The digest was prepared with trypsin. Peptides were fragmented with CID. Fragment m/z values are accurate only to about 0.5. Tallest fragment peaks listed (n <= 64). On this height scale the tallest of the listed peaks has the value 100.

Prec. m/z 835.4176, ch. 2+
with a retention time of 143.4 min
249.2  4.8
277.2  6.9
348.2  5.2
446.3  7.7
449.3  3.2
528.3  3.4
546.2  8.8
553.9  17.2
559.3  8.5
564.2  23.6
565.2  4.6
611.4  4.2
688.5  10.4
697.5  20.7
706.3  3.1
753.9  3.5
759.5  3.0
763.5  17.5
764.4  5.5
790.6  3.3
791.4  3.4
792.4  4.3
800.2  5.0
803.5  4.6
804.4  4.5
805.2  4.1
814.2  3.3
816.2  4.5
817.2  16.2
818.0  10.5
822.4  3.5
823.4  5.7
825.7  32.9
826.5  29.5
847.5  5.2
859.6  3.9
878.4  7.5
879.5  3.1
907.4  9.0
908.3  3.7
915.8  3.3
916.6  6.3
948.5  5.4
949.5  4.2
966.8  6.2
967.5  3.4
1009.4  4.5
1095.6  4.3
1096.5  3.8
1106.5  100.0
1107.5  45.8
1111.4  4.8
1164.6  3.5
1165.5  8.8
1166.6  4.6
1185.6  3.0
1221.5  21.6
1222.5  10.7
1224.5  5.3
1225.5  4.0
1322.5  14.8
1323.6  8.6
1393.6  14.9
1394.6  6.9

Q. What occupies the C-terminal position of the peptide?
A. R, that is, arginine.

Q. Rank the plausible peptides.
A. YLATDPMDGFLGTLR
How sure: 99%
Competing matches: n/a

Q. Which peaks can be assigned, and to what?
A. 446.3 is y4, 559.3 is y5, 706.3 is y6, 763.5 is y7, 878.4 is y8, 1009.4 is y9, 1106.5 is y10, 553.9 is y10++, 1221.5 is y11, 611.4 is y11++, 1322.5 is y12, 1393.6 is y13, 697.5 is y13++, 753.9 is y14++, 277.2 is b2, 348.2 is b3, 449.3 is b4, 564.2 is b5, 792.4 is b7, 907.4 is b8, 1111.4 is b10, 1224.5 is b11, 688.5 is y13-H2O++, 546.2 is b5-H2O, 249.2 is a2, 565.2 is b5 M+1, 764.4 is y7 M+1, 879.5 is y8 M+1, 908.3 is b8 M+1, 1107.5 is y10 M+1, 1222.5 is y11 M+1, 1225.5 is b11 M+1, 1323.6 is y12 M+1, 1394.6 is y13 M+1

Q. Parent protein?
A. Methyltransferase type 11 domain-containing protein (A0A8W8J5X7), residues 79 to 93.

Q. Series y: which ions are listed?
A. y4, y5, y6, y7, y8, y9, y10, y11, y12, y13 and y14.